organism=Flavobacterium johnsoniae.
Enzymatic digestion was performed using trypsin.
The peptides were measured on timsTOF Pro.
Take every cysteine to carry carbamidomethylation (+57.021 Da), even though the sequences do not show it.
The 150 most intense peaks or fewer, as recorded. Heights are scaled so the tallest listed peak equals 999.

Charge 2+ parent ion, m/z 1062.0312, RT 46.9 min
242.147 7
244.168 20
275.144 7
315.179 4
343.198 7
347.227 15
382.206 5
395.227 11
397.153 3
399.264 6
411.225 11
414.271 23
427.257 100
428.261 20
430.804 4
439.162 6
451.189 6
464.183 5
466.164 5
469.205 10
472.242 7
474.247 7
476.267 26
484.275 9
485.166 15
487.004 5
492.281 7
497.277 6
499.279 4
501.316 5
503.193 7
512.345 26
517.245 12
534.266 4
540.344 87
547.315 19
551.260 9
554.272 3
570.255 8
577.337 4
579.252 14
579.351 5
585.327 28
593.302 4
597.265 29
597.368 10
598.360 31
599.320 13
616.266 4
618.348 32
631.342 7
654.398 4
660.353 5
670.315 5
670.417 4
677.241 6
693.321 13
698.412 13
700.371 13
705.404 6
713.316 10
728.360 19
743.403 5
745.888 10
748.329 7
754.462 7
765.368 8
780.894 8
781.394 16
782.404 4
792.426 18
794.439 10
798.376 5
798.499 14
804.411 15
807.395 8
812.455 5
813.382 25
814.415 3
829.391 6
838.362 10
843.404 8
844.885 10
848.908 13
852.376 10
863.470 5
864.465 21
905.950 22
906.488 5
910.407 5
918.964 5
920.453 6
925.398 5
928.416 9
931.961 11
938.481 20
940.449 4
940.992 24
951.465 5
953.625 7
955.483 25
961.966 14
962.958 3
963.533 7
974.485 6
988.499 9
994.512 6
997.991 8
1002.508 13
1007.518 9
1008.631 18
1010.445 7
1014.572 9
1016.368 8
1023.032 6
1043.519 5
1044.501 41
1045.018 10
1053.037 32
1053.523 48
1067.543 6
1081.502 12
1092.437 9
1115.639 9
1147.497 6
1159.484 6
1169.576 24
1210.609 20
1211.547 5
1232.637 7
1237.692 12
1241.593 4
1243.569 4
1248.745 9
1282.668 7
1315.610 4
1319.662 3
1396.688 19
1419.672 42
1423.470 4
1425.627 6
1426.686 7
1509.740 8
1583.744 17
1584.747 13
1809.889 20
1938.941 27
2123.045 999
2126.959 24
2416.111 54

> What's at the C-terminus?
K = lysine.

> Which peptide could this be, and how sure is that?
ALELIGTNTNEYWAAESLK (99%)

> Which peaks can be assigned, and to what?
ion	m/z
y3	347.227
a4	399.264
b4	427.257
b4 M+1	428.261
y4	476.267
a5	512.345
b5	540.344
y5	547.315
b6-H2O	579.351
b6	597.368
y6	618.348
a7	670.417
b7	698.412
b8-H2O	794.439
y7	804.411
b8	812.455
y15 2+	848.908
p-H2O 2+	1053.037
p-NH3 2+	1053.523
b12	1319.662
y14	1583.744
y14 M+1	1584.747
y16	1809.889
y17	1938.941
Likely also present: ENGGGSIINISSMASQYGIPK, 2+, precursor 1062.03. Ions: y2 244.168, y4 414.271, y5 577.337, b8 728.360, y7 792.426, y8 863.470, b10 955.483, y9 994.512